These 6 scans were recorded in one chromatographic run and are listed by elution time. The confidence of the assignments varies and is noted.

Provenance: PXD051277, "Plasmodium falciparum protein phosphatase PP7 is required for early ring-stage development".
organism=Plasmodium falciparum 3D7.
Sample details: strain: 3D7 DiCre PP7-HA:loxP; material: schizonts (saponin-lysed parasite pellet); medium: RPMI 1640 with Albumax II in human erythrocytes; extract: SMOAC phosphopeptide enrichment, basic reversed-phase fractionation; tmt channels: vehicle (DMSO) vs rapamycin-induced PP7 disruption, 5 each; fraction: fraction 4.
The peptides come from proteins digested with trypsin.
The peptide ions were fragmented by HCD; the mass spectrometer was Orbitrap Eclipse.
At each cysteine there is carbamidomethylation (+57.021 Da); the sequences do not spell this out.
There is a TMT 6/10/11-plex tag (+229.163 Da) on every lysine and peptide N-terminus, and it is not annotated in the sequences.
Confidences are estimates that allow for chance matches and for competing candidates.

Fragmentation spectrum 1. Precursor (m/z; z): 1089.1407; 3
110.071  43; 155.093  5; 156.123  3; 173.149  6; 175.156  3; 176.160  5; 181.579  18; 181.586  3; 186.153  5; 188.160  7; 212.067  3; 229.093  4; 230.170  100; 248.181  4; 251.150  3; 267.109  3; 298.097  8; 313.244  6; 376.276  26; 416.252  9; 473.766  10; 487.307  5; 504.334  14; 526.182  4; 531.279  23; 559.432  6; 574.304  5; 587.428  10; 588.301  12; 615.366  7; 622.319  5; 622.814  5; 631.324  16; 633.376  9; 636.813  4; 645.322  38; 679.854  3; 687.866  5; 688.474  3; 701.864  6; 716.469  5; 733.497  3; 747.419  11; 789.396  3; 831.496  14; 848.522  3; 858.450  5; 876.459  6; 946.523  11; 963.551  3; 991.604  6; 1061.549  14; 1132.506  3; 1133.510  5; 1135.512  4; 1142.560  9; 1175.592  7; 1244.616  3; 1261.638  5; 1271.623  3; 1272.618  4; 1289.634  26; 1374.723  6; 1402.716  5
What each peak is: {"376.276": "y1+ +K", "504.334": "y2+ +Q", "633.376": "y3+ +E", "747.419": "y4+ +N", "876.459": "y5+ +E", "587.428": "b1+ +K", "716.469": "b2+ +E", "831.496": "b3+ +D", "416.252": "b3++", "946.523": "b4+ +D", "473.766": "b4++", "1061.549": "b5+ +D", "531.279": "b5++", "1175.592": "b6+ +N", "588.301": "b6++", "1289.634": "b7+ +N", "645.322": "b7++", "1402.716": "b8+ +I", "701.864": "b8++", "487.307": "y2-NH3+", "615.366": "y3-H2O+", "858.450": "y5-H2O+", "1271.623": "b7-H2O+", "1272.618": "b7-NH3+", "636.813": "b7-NH3++", "559.432": "a1+", "688.474": "a2+", "1261.638": "a7+", "1374.723": "a8+", "229.093": "internal NN", "251.150": "internal IH", "298.097": "internal HC", "526.182": "internal HCNN", "110.071": "immonium H", "230.170": "cleaved tag"}
ID: KEDDDNNIHCNNS[Phospho]S[Phospho]QENEQK (confidence 99%)
Mods: phosphorylation on S13 and phosphorylation on S14 | Chemical formula: C116[13C]12H206N35[15N]3O55P2S | Calculated mass: 3264.4000 Da | Precursor error: +0.1 ppm | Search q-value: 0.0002 | Protein match: Splicing factor 1 (PF3D7_1321700, Q8IE99) | Location: 202-221 | Neutral mass: 3264.400 Da | Residues whose order the peaks leave open: H9-Q15

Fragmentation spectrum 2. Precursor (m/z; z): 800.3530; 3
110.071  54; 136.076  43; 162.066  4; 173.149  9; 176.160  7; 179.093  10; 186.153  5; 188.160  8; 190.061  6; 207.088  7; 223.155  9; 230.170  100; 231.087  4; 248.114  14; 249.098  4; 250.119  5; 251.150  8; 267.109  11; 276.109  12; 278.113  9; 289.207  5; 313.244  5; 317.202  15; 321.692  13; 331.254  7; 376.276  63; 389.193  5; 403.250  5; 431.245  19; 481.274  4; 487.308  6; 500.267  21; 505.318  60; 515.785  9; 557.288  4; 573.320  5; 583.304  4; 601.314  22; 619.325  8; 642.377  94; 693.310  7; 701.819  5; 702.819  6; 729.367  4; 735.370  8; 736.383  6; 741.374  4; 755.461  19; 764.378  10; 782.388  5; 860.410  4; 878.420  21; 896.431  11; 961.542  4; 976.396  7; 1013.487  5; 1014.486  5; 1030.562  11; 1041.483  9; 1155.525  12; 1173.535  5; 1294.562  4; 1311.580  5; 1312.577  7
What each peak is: {"376.276": "y1+ +K", "505.318": "y2+ +E", "642.377": "y3+ +H", "321.692": "y3++", "755.461": "y4+ +I", "317.202": "b1+ +S", "431.245": "b2+ +N", "619.325": "b4+ +ST", "782.388": "b5+ +Y", "896.431": "b6+ +N", "1173.535": "b8+ +YN", "487.308": "y2-H2O+", "961.542": "y6-H3PO4+", "481.274": "y6-H3PO4++", "976.396": "y13-NH3++", "500.267": "b3-H2O+", "601.314": "b4-H2O+", "764.378": "b5-H2O+", "878.420": "b6-H2O+", "1041.483": "b7-H2O+", "1155.525": "b8-H2O+", "289.207": "a1+", "403.250": "a2+", "223.155": "internal HI-CO", "249.098": "internal HE-H2O", "250.119": "internal YN-CO", "251.150": "internal HI", "267.109": "internal HE", "278.113": "internal YN", "110.071": "immonium H", "136.076": "immonium Y", "230.170": "cleaved tag"}
ID: SNSTYNYNS[Phospho]S[Phospho]HIHEK (confidence 80%); else SNS[Phospho]TYNYNSS[Phospho]HIHEK (confidence 15%)
Positional isomers that this scan does not fully resolve.
Protein match: Multidrug resistance-associated protein 1 (PF3D7_0112200, Q9U0N4) | Location: 611-625 | Neutral mass: 2398.037 Da

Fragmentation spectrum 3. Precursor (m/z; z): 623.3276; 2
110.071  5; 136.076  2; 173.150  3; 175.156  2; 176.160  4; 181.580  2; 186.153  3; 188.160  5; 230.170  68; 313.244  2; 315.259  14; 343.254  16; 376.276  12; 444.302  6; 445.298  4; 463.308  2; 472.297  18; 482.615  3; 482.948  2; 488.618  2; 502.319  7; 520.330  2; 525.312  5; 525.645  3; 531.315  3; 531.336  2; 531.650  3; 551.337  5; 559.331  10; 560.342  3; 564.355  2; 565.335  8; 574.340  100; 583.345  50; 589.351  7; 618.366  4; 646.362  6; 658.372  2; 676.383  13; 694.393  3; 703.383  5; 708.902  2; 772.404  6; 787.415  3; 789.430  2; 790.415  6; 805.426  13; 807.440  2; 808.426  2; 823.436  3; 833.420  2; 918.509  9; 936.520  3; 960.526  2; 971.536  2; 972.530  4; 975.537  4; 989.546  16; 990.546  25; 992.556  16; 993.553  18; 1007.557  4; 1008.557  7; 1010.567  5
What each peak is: {"376.276": "y1+ +K", "343.254": "b1+ +L", "472.297": "b2+ +E", "559.331": "b3+ +S", "646.362": "b4+ +S", "703.383": "b5+ +G", "445.298": "y2-H3PO4+", "502.319": "y3-H3PO4+", "589.351": "y4-H3PO4+", "676.383": "y5-H3PO4+", "805.426": "y6-H3PO4+", "772.404": "b6-H3PO4+", "315.259": "a1+", "444.302": "a2+", "531.336": "a3+", "618.366": "a4+", "574.340": "precursor-H3PO4++", "230.170": "cleaved tag"}
ID: LESSGS[Phospho]K (confidence 90%); else LESS[Phospho]GSK (confidence 10%)
Positional isomers that this scan does not fully resolve.
Mods: phosphorylation on S6 | Chemical formula: C44[13C]8H91N10[15N]2O20P | Calculated mass: 1244.6419 Da | Precursor error: -1.0 ppm | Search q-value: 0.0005 | Protein match: Uncharacterized protein (PF3D7_1332200, A0A5K1K8U2) | Location: 554-560 | Neutral mass: 1244.641 Da | Residues whose order the peaks leave open: none

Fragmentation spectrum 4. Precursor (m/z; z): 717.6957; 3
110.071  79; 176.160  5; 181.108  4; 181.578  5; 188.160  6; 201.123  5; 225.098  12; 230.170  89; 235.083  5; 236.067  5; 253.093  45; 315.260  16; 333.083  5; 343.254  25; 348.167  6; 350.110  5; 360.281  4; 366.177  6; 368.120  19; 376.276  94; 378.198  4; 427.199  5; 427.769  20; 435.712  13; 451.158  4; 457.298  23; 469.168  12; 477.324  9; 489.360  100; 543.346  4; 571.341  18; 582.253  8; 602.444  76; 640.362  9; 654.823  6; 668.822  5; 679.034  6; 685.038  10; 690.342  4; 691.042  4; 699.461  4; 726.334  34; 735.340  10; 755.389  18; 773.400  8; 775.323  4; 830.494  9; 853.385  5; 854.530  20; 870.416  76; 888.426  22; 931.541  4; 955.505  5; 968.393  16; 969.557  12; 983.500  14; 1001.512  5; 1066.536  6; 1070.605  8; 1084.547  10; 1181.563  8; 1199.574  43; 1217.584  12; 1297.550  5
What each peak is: {"376.276": "y1+ +K", "489.360": "y2+ +L", "602.444": "y3+ +I", "854.530": "y5+ +HD", "427.769": "y5++", "969.557": "y6+ +D", "1070.605": "y7+ +T", "343.254": "b1+ +I", "457.298": "b2+ +N", "571.341": "b3+ +N", "968.393": "b6+ +S[Phospho]DD", "1297.550": "b9+ +LTD", "775.323": "b11++ +HD", "699.461": "y4-H2O+", "640.362": "b4-H3PO4+", "755.389": "b5-H3PO4+", "870.416": "b6-H3PO4+", "983.500": "b7-H3PO4+", "1084.547": "b8-H3PO4+", "1199.574": "b9-H3PO4+", "668.822": "b10-H3PO4++", "726.334": "b11-H3PO4++", "315.260": "a1+", "543.346": "a3+", "685.038": "precursor-H3PO4+++", "225.098": "internal DH-CO", "253.093": "internal DH", "366.177": "internal HDI", "368.120": "internal DHD", "469.168": "internal TDHD", "110.071": "immonium H", "230.170": "cleaved tag"}
ID: INNS[Phospho]DDLTDHDILK (confidence 99%)
Mods: phosphorylation on S4 | Chemical formula: C83[13C]8H150N21[15N]2O34P | Calculated mass: 2150.0662 Da | Precursor error: -0.4 ppm | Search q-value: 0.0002 | Protein match: Protein transport protein USE1, putative (PF3D7_0710800, Q8IBY2) | Location: 53-66 | Neutral mass: 2150.065 Da | Residues whose order the peaks leave open: S4-D6, H10-D11

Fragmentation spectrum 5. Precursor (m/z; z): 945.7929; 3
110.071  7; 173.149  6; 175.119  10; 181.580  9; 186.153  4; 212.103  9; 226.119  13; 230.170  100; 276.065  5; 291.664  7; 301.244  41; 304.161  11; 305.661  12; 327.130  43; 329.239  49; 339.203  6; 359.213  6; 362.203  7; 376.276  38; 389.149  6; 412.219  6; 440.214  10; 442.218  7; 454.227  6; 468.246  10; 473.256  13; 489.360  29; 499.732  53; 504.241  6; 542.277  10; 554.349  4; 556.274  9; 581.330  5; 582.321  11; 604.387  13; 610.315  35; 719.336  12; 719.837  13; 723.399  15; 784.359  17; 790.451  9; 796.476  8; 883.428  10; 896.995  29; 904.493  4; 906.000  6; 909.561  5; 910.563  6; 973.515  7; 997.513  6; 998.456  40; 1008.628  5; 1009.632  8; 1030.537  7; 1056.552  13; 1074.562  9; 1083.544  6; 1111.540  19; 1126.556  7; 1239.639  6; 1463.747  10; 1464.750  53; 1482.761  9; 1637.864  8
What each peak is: {"376.276": "y1+ +K", "489.360": "y2+ +I", "604.387": "y3+ +D", "790.451": "y5+ +GE", "904.493": "y6+ +N", "359.213": "b1+ +E", "473.256": "b2+ +N", "610.315": "b3+ +H", "305.661": "b3++", "723.399": "b4+ +L", "362.203": "b4++", "883.428": "b5+ +C", "442.218": "b5++", "998.456": "b6+ +D", "499.732": "b6++", "1111.540": "b7+ +L", "556.274": "b7++", "719.336": "b10++ +PND", "973.515": "y7-H3PO4+", "1074.562": "y8-H3PO4+", "582.321": "a3+", "1083.544": "a7+", "327.130": "internal PND", "389.149": "internal LCD", "440.214": "internal DLPN", "110.071": "immonium H", "230.170": "cleaved tag", "719.837": "b10++ M+1"}
ID: ENHLCDLPNDIITS[Phospho]NGEDIK (confidence 85%); else ENHLCDLPNDIIT[Phospho]SNGEDIK (confidence 15%)
Positional isomers that this scan does not fully resolve.
Mods: phosphorylation on S14 | Chemical formula: C111[13C]8H194N29[15N]2O44PS | Calculated mass: 2834.3563 Da | Precursor error: +0.2 ppm | Protein match: Histone-lysine N-methyltransferase, H3 lysine-4 specific (PF3D7_1221000, Q8I5K3) | Location: 667-686 | Neutral mass: 2834.357 Da | Residues whose order the peaks leave open: P8-D10, I11-S14, G16-E17

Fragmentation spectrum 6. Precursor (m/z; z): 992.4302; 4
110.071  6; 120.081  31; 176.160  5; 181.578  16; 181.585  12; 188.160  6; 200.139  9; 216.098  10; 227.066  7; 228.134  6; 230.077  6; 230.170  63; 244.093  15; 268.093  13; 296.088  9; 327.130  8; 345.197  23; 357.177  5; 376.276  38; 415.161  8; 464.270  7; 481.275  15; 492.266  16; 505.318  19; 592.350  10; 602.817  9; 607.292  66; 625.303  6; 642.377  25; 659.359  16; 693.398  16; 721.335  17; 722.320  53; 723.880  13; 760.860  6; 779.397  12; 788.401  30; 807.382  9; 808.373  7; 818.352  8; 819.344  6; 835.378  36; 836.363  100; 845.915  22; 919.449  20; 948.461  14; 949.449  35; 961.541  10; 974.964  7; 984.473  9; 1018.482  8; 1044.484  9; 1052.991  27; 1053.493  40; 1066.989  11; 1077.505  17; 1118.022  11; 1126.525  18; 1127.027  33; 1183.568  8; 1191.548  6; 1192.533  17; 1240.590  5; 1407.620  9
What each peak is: {"376.276": "y1+ +K", "505.318": "y2+ +E", "642.377": "y3+ +H", "961.541": "y5+ +YR", "481.275": "y5++", "602.817": "y7++ +NE", "659.359": "y8++ +L", "723.880": "y9++ +E", "788.401": "y10++ +E", "845.915": "y11++ +D", "919.449": "y12++ +F", "345.197": "b1+ +D", "492.266": "b2+ +F", "607.292": "b3+ +D", "721.335": "b4+ +N", "835.378": "b5+ +N", "948.461": "b6+ +I", "1191.548": "b8+ +QD", "779.397": "y10-H2O++", "974.964": "y13-H2O++", "1018.482": "y14-H3PO4++", "818.352": "b5-NH3+", "464.270": "a2+", "807.382": "a5+", "200.139": "internal NI-CO", "216.098": "internal TN", "228.134": "internal NI", "230.077": "internal DN", "244.093": "internal QD", "357.177": "internal IQD", "110.071": "immonium H", "120.081": "immonium F", "230.170": "cleaved tag"}
ID: DFDNNIQDTNLFS[Phospho]S[Phospho]EFDEELNEYRHEK (confidence 65%); else DFDNNIQDT[Phospho]NLFSS[Phospho]EFDEELNEYRHEK (confidence 25%)
Positional isomers that this scan does not fully resolve.
Protein match: Uncharacterized protein (PF3D7_1138700, Q8IHX8) | Location: 214-240 | Neutral mass: 3965.692 Da